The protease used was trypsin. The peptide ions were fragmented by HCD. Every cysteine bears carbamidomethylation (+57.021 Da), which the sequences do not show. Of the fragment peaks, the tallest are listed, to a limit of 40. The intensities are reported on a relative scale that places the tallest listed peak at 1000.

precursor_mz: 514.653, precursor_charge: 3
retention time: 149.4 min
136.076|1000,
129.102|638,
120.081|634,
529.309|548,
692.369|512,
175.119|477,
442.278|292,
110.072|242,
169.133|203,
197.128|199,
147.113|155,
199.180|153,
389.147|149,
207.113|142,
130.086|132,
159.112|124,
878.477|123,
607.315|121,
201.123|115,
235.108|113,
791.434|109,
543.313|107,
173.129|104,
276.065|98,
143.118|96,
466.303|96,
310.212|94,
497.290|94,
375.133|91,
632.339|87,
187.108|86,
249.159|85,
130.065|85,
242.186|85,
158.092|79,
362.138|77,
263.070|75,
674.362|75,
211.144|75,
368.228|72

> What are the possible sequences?
IKIPVISVYSGPLR (very strong)

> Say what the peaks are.
Imm-Y = 136.076 | y5 = 529.309 | y6 = 692.369 | y1 = 175.119 | y4 = 442.278 | b3-H2O++ = 169.133 | int(PV) = 197.128 | int(SV-CO) = 159.112 | y8 = 878.477 | int(IS) = 201.123 | y7 = 791.434 | int(IS-CO) = 173.129 | int(IPV) = 310.212 | int(SV) = 187.108 | b2 = 242.186 | y1-NH3 = 158.092 | y6-H2O = 674.362 | int(IP) = 211.144 | y3-NH3 = 368.228